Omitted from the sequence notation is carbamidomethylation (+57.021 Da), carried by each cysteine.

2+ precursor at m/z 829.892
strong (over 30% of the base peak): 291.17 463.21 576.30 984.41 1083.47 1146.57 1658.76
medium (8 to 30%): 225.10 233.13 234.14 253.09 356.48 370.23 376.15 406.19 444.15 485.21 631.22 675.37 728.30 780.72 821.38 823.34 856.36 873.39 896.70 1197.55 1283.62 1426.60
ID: PYDHSQQQVLGDGSK (firm)
Mods: none | Elemental formula: C70H107N21O26 | Calculated mass: 1657.7696 Da | Bonds covered: 10 of 14 | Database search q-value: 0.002 | From protein: Cytochrome f (petA, P26293) | Residues: 93-107 | Cleavage: one end was not made by the enzyme | Order not shown by the fragments: P1-D3, S5-Q6, S14-K15
Matched peaks: internal-HS at 225.10, a2 at 233.13, y2 at 234.14, internal-DH at 253.09, y3 at 291.17, b3 at 376.15, y4 at 406.19, y5 at 463.21, y6 at 576.30, y7 at 675.37, b6 at 728.30, precursor-NH3 2+ at 821.38, b7 at 856.36, b8 at 984.41, b9 at 1083.47, y11 at 1146.57, y12 at 1283.62

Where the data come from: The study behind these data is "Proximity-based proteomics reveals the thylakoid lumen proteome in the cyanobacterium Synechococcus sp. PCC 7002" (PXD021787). The study covers Synechococcus sp. and Picosynechococcus sp. PCC 7002. Sample details: strain: PCC 7002; material: cells; medium: A+ medium, 37 °C, continuous light; treatment: biotin-phenol 2.5 mM 30 min then H2O2 10 mM 1 min (APEX2 labelling); extract: streptavidin enrichment of biotinylated proteins, on-bead trypsin digest. Digested with trypsin. These spectra were measured on Q Exactive HF-X. Fragments with a clear isotope pattern were recalculated as singly charged ions.